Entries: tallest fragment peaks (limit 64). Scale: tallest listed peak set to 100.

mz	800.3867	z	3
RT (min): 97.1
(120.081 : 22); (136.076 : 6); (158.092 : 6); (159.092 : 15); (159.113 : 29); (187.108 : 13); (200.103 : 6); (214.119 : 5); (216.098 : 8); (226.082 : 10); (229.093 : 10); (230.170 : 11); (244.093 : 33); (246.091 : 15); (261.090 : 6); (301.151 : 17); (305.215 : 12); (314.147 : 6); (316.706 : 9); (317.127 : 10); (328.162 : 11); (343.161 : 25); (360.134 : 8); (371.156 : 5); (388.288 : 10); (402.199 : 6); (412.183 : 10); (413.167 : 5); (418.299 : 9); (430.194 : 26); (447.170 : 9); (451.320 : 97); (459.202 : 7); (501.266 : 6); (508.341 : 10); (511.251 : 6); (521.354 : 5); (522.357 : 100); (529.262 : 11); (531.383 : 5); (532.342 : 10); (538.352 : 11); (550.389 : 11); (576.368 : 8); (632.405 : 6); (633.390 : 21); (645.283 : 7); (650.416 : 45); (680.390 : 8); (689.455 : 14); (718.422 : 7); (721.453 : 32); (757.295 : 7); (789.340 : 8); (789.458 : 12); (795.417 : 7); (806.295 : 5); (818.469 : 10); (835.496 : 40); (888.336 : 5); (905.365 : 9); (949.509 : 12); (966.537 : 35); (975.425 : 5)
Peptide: SVNEVMEWMNNVMNAQAK[+304.2071]
Conf.: confident
Elemental formula: C95[13C]7H164N26[15N]2O32S3
Precursor mass error: -0.9 ppm
Intensity explained: 77%
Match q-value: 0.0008
From protein: Heat shock protein 105 kDa (Hsph1, Q66HA8)
Taxon: Rattus norvegicus
Ions assigned:
451.320	y1
522.357	y2
650.416	y3
721.453	y4
835.496	y5
966.537	y6
187.108	b2
301.151	b3
430.194	b4
529.262	b5
789.340	b7
975.425	b8
632.405	y3-H2O
633.390	y3-NH3
818.469	y5-NH3
949.509	y6-NH3
412.183	b4-H2O
413.167	b4-NH3
511.251	b5-H2O
159.113	a2
402.199	a4
501.266	a5
200.103	internal AQ
214.119	internal VN
216.098	internal NE-CO
226.082	internal NE-H2O
229.093	internal NN
244.093	internal NE
246.091	internal MN
261.090	internal ME
314.147	internal NAQ
317.127	internal MNA
328.162	internal NNV
343.161	internal VNE
360.134	internal MNN
447.170	internal MEW
459.202	internal MNNV
159.092	Imm-W
305.215	cleaved tag

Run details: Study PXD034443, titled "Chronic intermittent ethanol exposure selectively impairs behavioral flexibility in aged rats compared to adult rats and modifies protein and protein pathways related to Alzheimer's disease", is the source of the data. Organism of origin: Rattus norvegicus. Conditions of this sample: material: hippocampus; time: young adult (8 weeks old at start); tmt mix: ethanol gavage and water gavage rats; fraction: 11. Cleavage enzyme: trypsin. Data were collected on Q Exactive HF.